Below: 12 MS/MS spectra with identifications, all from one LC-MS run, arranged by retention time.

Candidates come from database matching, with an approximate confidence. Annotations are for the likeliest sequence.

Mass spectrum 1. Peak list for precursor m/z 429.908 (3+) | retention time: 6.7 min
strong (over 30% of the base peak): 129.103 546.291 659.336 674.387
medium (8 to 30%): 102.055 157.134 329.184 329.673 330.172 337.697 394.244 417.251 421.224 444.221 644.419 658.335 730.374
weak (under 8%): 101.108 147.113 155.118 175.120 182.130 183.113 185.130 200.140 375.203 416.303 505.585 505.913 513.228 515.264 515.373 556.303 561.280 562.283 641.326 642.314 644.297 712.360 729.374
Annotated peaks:
m/z 129.103: y1-18
m/z 102.055: Imm-E
m/z 644.419: y5
m/z 444.221: b4
m/z 200.140: y3-17(2+)
m/z 515.264: b5
m/z 416.303: y3
m/z 515.373: y4
m/z 147.113: y1
m/z 101.108: Imm-K
m/z 644.297: b6
Peptide: RGTEAEEVIRK
Certainty: probable, 90%
Calculated monoisotopic mass: 1286.6943 Da
Intensity explained: 31%
Backbone bonds with an ion: 6 of 10

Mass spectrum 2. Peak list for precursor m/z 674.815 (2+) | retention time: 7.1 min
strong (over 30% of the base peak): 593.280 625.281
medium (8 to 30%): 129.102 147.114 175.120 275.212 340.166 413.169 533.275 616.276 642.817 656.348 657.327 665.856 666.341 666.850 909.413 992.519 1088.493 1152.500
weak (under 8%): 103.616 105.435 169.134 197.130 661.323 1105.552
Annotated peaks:
m/z 625.281: y12(2+)
m/z 593.280: y12-64(2+)
m/z 175.120: y1
m/z 1152.500: y11
m/z 616.276: y12-18(2+)
m/z 642.817: precursor-64(2+)
m/z 909.413: y8
m/z 533.275: y5
m/z 169.134: a2
m/z 197.130: b2
m/z 661.323: y6
Peptide: VPGGETM(ox)QGVSDR
Certainty: secure, 99%
Calculated monoisotopic mass: 1347.6089 Da
Intensity explained: 55%
Backbone bonds with an ion: 6 of 12

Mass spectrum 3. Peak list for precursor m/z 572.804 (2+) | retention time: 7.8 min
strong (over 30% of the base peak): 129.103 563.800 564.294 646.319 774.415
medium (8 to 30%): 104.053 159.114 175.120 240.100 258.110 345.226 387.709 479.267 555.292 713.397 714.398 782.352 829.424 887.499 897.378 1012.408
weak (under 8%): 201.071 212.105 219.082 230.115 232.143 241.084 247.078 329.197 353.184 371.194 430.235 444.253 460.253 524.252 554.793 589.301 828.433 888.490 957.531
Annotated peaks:
m/z 564.294: precursor-17(2+)
m/z 563.800: precursor-18(2+)
m/z 646.319: y6
m/z 774.415: y7
m/z 887.499: y8
m/z 345.226: y3
m/z 258.110: b2
m/z 240.100: b2-18
m/z 387.709: y7(2+)
m/z 175.120: y1
m/z 230.115: a2
m/z 353.184: b3-18
m/z 444.253: y8(2+)
m/z 460.253: y4
m/z 241.084: b2-17
m/z 589.301: y5
m/z 371.194: b3
Peptide: QEIKGEDGLR
Certainty: secure, 99%
Calculated monoisotopic mass: 1143.5884 Da
Intensity explained: 61%
Backbone bonds with an ion: 7 of 9
Likely also present: MDDGSNYEGR [z=2] - y2 232.143, b2 247.078, y4 524.252, y7 782.352, y8 897.378, y9 1012.408

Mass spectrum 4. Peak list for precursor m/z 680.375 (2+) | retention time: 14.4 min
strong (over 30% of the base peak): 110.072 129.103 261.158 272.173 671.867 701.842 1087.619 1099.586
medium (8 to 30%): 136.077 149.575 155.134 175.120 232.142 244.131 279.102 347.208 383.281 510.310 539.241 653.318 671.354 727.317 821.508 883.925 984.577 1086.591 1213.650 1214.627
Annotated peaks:
m/z 129.103: y1-18
m/z 1099.586: b10
m/z 671.867: precursor-17(2+)
m/z 261.158: y2
m/z 821.508: b8
m/z 984.577: b9
m/z 1213.650: b11
m/z 383.281: b3
m/z 539.241: y4
m/z 136.077: Imm-Y
m/z 244.131: y2-17
Peptide: LIRVPNGAYDNK
Certainty: probable, 90%
Calculated monoisotopic mass: 1358.7306 Da
Intensity explained: 47%
Backbone bonds with an ion: 5 of 11

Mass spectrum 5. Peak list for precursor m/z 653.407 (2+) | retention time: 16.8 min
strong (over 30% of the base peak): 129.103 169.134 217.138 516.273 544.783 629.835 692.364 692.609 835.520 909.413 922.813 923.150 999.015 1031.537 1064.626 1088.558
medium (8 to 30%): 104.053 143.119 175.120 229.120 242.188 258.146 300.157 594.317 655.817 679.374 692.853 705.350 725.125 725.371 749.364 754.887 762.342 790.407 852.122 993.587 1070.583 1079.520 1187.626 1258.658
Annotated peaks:
m/z 1064.626: y10
m/z 835.520: y7
m/z 993.587: y9
m/z 175.120: y1
m/z 242.188: b2
Peptide: LKASAPSLHILR
Certainty: probable, 90%
Calculated monoisotopic mass: 1304.7929 Da
Intensity explained: 12%
Backbone bonds with an ion: 4 of 11
Likely also present: SGIIMPDTAKEKPQEGEVVAVGPGKMEKGER [z=5] - b3 258.146, y6 749.364, y9 1031.537, y10 1088.558, y11 1187.626, y12 1258.658

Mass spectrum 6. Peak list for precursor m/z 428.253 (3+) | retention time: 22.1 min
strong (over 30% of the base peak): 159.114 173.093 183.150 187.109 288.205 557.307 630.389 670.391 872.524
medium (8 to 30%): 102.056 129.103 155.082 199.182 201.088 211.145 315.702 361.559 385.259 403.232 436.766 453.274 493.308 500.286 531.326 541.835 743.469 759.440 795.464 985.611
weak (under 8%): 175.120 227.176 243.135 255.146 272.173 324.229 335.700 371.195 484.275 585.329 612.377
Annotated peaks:
m/z 173.093: a2
m/z 288.205: y2
m/z 872.524: y7
m/z 361.559: y9(3+)
m/z 541.835: y9(2+)
m/z 102.056: Imm-E
m/z 201.088: b2
m/z 759.440: y6
m/z 436.766: y7(2+)
m/z 493.308: y8(2+)
m/z 453.274: int. EPIL
m/z 531.326: y4
m/z 403.232: y3
m/z 985.611: y8
m/z 315.702: y5(2+)
m/z 175.120: y1
m/z 324.229: int. PIL
Peptide: AEPILEVKDLR
Certainty: secure, 99%
Calculated monoisotopic mass: 1281.7293 Da
Intensity explained: 40%
Backbone bonds with an ion: 9 of 10

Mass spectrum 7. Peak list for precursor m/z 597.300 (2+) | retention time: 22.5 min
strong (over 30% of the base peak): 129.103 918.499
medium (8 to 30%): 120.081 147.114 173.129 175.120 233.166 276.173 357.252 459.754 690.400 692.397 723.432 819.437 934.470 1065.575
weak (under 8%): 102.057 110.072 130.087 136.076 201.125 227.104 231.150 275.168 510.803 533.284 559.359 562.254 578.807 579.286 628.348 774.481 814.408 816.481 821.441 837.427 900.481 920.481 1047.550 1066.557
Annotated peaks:
m/z 690.400: y6
m/z 819.437: y7
m/z 175.120: y1
m/z 102.057: Imm-E
m/z 559.359: y5
Peptide: GSETEMSLLAR
Certainty: probable, 90%
Calculated monoisotopic mass: 1192.5758 Da
Intensity explained: 9%
Backbone bonds with an ion: 4 of 10

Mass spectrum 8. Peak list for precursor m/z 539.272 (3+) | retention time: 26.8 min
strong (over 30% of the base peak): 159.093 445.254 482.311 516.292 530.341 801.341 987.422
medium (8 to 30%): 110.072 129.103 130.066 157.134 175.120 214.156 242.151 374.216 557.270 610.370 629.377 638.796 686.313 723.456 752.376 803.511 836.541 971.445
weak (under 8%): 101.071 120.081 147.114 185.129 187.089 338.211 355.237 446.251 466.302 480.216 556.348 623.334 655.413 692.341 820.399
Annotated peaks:
m/z 516.292: y5
m/z 801.341: b7
m/z 159.093: Imm-W
m/z 987.422: b8
m/z 445.254: y4
m/z 629.377: y6
m/z 374.216: y3
m/z 157.134: int. LA-28
m/z 557.270: b5
m/z 175.120: y1
m/z 686.313: b6
m/z 185.129: int. LA
m/z 101.071: Imm-Q
Peptide: RDGLDEDWLAAAQR
Certainty: secure, 99%
Calculated monoisotopic mass: 1614.7750 Da
Intensity explained: 55%
Backbone bonds with an ion: 8 of 13
Likely also present: QLLLQPPLR [z=2] - b2 242.151, b3 355.237, y4 482.311, y5 610.370, y6 723.456, y7 836.541

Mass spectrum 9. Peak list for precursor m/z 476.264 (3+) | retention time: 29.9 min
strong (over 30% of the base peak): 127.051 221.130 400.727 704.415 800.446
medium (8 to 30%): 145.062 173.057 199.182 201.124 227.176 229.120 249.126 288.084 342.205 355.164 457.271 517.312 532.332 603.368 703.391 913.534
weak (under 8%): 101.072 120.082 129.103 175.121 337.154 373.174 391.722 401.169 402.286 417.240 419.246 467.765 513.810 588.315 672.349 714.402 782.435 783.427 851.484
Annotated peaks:
m/z 800.446: y6
m/z 400.727: y6(2+)
m/z 199.182: int. IL-28
m/z 173.057: b2
m/z 288.084: b3
m/z 201.124: int. DI-28
m/z 229.120: int. DI
m/z 703.391: y5
m/z 342.205: int. DIL
m/z 227.176: int. IL
m/z 145.062: a2
m/z 457.271: y7(2+)
m/z 517.312: y4
m/z 913.534: y7
m/z 402.286: y3
m/z 391.722: y6-18(2+)
m/z 129.103: y1-18
m/z 373.174: a4
m/z 782.435: y6-18
m/z 513.810: y8(2+)
m/z 401.169: b4
m/z 783.427: y6-17
Peptide: GDDILIPWDRVK
Certainty: secure, 99%
Calculated monoisotopic mass: 1425.7616 Da
Intensity explained: 66%
Backbone bonds with an ion: 8 of 11

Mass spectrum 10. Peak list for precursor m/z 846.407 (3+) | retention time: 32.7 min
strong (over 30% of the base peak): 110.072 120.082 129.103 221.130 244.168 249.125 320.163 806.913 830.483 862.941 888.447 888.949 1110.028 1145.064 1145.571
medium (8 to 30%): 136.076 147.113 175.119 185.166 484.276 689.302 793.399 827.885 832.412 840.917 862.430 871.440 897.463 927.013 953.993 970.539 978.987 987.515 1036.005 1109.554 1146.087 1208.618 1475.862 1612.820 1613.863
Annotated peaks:
m/z 806.913: y14(2+)
m/z 221.130: a2
m/z 249.125: b2
m/z 1145.571: y10
m/z 120.082: Imm-F
m/z 110.072: Imm-H
m/z 1145.064: y20(2+)
m/z 320.163: b3
m/z 987.515: y8
m/z 136.076: Imm-Y
m/z 871.440: y15(2+)
m/z 1109.554: y19(2+)
m/z 862.430: y15-18(2+)
m/z 175.119: y1
m/z 1036.005: y18(2+)
m/z 1612.820: y14
Peptide: TFAFDDVEPEQISAHYENGVLR
Certainty: probable, 90%
Calculated monoisotopic mass: 2536.1870 Da
Intensity explained: 53%
Backbone bonds with an ion: 8 of 21

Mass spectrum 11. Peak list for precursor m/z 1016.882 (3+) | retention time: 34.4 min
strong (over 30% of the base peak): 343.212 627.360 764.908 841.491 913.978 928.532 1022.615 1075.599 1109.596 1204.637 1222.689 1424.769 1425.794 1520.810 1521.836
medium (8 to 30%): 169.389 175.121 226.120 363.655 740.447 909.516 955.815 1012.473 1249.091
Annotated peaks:
m/z 1222.689: b12
m/z 913.978: y18(2+)
m/z 928.532: y9
m/z 764.908: y14(2+)
m/z 1204.637: y11
m/z 343.212: y3
m/z 627.360: y6
m/z 1075.599: y10
m/z 1109.596: b11
m/z 841.491: y8
m/z 1520.810: b16
m/z 1424.769: y28(2+)
m/z 740.447: y7
m/z 175.121: y1
m/z 226.120: int. PQ
Peptide: AEPGAIDRVSILPGGSPQVEFSTIGNIPAR
Certainty: probable, 90%
Calculated monoisotopic mass: 3047.6040 Da
Intensity explained: 73%
Backbone bonds with an ion: 12 of 29

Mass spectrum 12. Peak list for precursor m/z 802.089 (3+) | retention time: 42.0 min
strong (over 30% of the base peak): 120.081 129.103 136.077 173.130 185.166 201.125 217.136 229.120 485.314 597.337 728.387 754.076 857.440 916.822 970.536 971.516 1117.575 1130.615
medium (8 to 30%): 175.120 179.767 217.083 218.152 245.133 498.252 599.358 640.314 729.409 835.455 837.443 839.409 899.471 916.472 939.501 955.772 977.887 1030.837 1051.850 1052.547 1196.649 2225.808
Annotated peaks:
m/z 970.536: y9
m/z 120.081: Imm-F
m/z 201.125: b2
m/z 173.130: a2
m/z 857.440: y8
m/z 129.103: y1-18
m/z 485.314: y5
m/z 728.387: y7
m/z 1117.575: y10
m/z 597.337: b6-18
m/z 229.120: int. VE
m/z 599.358: y6
m/z 217.083: int. ES
m/z 498.252: b5-18
m/z 218.152: y2
Peptide: SIVESVTADGLNTFLEENPAVAK
Certainty: probable, 90%
Calculated monoisotopic mass: 2403.2169 Da
Intensity explained: 51%
Backbone bonds with an ion: 8 of 22

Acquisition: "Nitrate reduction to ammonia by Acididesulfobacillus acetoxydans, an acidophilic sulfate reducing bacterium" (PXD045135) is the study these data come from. Organism: Acididesulfobacillus acetoxydans. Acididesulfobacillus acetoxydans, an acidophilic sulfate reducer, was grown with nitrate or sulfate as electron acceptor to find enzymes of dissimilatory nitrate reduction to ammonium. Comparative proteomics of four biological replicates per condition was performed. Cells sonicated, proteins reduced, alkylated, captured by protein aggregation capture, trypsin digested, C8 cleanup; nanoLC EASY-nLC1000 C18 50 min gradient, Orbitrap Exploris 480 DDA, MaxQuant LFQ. Recorded for this sample: strain: DSM 29876; material: cells; medium: anoxic basal medium with glycerol and yeast extract; time: mid-exponential phase; treatment: nitrate as electron acceptor (20 mM nitrate). Peptides were generated by digestion with trypsin. Peptides were fragmented with HCD and the spectra were recorded on Orbitrap Exploris 480.